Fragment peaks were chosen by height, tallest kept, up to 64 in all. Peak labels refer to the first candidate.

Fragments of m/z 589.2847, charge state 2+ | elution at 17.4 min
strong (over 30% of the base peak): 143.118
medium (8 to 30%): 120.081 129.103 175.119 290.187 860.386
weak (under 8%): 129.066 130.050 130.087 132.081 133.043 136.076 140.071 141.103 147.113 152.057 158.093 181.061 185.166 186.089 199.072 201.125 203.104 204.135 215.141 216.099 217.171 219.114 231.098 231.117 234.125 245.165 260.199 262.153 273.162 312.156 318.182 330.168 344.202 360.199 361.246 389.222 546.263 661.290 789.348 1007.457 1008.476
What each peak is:
175.119 → y1+
360.199 → y3+
546.263 → y5+
661.290 → y6+
789.348 → y7+
860.386 → y8+
1007.457 → y9+
318.182 → b2+
389.222 → b3+
158.093 → y1-NH3+
143.118 → a1+
290.187 → a2+
186.089 → int(GQ)
219.114 → int(FA)
120.081 → immonium F
Putative IDs:
1. (cam)-IFAQDGEGQR (prob. 90%)
PTMs: carbamidomethylation on the N-terminus
Chemical formula: C49H76N16O18
Monoisotopic mass: 1176.5523 Da
Backbone bonds with an ion: 7 of 9
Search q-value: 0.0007
Species: Homo sapiens
Measured neutral mass: 1176.555 Da

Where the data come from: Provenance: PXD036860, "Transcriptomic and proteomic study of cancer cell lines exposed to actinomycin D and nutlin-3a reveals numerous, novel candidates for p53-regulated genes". Derived from Homo sapiens. Recorded for this sample: strain: A549; time: 48 h; medium: DMEM + 10% FBS 24 h, then serum-free DMEM 24 h. The peptides come from proteins digested with trypsin. Instrument: Q Exactive, HCD.